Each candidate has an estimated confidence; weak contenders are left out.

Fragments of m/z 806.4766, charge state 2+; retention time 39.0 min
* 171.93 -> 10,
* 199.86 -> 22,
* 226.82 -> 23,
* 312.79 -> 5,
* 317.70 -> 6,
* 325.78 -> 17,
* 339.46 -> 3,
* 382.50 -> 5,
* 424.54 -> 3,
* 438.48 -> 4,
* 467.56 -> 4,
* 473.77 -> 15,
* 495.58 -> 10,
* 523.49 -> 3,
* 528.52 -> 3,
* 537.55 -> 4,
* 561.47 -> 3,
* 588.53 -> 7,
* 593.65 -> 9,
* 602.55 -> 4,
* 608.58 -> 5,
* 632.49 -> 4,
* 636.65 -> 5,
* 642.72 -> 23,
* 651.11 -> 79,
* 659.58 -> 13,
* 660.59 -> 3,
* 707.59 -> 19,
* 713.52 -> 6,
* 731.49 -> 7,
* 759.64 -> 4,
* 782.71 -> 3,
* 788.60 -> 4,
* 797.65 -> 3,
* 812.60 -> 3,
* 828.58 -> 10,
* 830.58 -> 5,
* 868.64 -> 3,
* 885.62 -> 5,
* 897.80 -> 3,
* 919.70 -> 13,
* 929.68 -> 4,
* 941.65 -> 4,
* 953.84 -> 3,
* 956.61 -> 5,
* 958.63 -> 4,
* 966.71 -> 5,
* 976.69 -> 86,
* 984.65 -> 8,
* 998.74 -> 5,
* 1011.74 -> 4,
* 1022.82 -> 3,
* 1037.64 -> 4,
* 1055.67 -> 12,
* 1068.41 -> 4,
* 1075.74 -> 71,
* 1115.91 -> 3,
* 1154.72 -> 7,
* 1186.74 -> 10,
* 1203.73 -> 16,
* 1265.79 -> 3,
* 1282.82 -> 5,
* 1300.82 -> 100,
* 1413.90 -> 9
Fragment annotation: 588.53 y(6); 659.58 y(7) +A; 919.70 y(9) +IF; 976.69 y(10) +G; 1075.74 y(11) +V; 1203.73 y(12) +Q; 602.55 y(12)++; 1300.82 y(13) +P; 651.11 y(13)++; 1413.90 y(14) +L; 707.59 y(14)++; 537.55 b(5); 636.65 b(6) +V; 953.84 b(9) +GIF; 958.63 y(10)-H2O; 1186.74 y(12)-NH3; 593.65 y(12)-H2O++; 1282.82 y(13)-H2O; 608.58 a(6); 797.65 precursor-H2O++; 660.59 y(7) M+1
Call: VVLPQVGIFADGVAVK
Posterior probability: 99%
Modified residues: none; Molecular formula: C76H126N18O20; Monoisotopic mass: 1610.9396 Da; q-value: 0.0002; Order not shown by the fragments: I8-F9, D11-K16

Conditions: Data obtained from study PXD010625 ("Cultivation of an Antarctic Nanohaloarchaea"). Sample details: run type: fraction series; organism: Candidatus Nanohaloarchaeum antarcticus with Halorubrum lacusprofundi (enrichment co-culture); material: cells (whole cell protein extract); extract: SDS-PAGE gel slice, in-gel trypsin digest; fraction: gel slice 52-95 kDa. The proteins underwent trypsin digestion. Mass spectrometer: Orbitrap Fusion Lumos. Fragments were measured at unit resolution, so match them within 0.5 m/z.